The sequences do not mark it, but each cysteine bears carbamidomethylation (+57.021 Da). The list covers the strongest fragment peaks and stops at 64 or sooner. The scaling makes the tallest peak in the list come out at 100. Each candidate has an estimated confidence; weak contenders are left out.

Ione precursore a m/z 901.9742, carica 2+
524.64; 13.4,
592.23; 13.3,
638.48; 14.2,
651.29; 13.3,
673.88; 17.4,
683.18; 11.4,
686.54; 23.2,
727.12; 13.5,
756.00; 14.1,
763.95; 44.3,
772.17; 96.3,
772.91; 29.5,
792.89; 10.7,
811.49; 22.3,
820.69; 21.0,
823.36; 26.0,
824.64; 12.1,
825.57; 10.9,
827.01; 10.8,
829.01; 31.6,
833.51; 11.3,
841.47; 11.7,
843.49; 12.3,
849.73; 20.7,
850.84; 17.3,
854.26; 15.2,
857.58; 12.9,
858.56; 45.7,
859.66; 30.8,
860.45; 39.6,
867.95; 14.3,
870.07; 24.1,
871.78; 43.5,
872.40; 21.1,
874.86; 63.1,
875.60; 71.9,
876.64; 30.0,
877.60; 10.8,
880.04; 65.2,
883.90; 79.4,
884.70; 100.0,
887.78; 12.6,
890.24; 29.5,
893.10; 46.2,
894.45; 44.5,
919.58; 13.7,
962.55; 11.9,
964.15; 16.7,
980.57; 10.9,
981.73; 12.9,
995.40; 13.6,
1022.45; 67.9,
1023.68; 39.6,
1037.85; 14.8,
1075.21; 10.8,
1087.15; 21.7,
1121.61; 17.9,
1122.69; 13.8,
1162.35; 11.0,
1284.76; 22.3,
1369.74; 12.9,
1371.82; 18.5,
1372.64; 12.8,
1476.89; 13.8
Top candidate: FIGNSYVKAGQNTLYK, 99%
Modifications: none | Calculated monoisotopic mass: 1801.9363 Da | Mass error: -1.4 ppm | Matched intensity: 25% | Bond coverage: 8 of 15 | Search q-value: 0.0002 | Neutral mass: 1801.934 Da
Assignments: y_5+ at 638.48, y_7+ +GQ at 823.36, y_8+ +A at 894.45, y_9+ +K at 1022.45, y_10+ +V at 1121.61, y_11+ +Y at 1284.76, y_12+ +S at 1371.82, y_12++ at 686.54, y_14++ +GN at 772.17, b_9+ at 980.57, b_9-H2O+ at 962.55, precursor-H2O++ at 893.10, y_10+ isotope at 1122.69, y_12+ isotope at 1372.64

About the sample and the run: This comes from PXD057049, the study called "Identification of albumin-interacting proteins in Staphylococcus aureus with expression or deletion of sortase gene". Organism(s): Staphylococcus aureus. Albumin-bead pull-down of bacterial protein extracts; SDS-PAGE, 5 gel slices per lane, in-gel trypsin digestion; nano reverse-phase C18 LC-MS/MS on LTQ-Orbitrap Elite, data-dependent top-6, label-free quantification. Recorded for this sample: genotype: wild type; treatment: albumin bait; extract: albumin pull-down. Protease: trypsin. Acquisition: CID on LTQ Orbitrap Elite. MS2 resolution: low (0.5 m/z tolerance).